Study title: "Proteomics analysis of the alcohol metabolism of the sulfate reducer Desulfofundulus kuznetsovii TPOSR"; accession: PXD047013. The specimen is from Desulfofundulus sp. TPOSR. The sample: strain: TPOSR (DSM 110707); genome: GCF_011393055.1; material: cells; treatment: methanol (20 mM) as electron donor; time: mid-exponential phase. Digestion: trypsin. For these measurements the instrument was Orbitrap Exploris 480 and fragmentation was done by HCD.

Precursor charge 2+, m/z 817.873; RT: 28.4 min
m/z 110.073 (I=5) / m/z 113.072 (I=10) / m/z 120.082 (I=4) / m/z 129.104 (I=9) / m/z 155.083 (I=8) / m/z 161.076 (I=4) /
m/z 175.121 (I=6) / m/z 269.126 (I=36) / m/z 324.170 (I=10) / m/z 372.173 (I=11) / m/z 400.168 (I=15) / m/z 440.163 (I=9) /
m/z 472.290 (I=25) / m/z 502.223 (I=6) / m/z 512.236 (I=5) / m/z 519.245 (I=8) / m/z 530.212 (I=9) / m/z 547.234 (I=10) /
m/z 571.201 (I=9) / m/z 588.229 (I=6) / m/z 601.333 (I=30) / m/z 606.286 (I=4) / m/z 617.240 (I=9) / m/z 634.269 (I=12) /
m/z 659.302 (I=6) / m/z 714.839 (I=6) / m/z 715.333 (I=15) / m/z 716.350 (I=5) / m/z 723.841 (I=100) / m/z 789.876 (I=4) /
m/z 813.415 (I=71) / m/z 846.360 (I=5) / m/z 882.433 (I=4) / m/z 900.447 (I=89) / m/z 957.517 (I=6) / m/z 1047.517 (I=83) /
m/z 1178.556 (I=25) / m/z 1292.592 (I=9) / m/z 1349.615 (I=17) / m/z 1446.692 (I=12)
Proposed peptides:
* GMPGNMFSPN[Deamidated]EPVTR [confident, 99%]
Modified residues: deamidation on N10
Molecular formula: C69H107N19O23S2
Calculated monoisotopic mass: 1633.7229 Da
Cleavages seen: 10 of 14
Neutral mass: 1633.731 Da
Stretches of unproven order: G1-M2, P9-N10, P12-T14
Peak annotations:
ion	m/z
y1	175.121
y4	472.290
y5	601.333
y7	813.415
y8	900.447
y9	1047.517
y10	1178.556
y11	1292.592
y12	1349.615
y13^2	723.841
b6	588.229
y8-H2O	882.433
y13-H2O^2	714.839
y13-NH3^2	715.333
b5-NH3	440.163
b6-NH3	571.201
a2	161.076
int PG	155.083
int PGN	269.126
int MPGN	400.168
int PGNMF	547.234
int PGNMFS	634.269
imm. F	120.082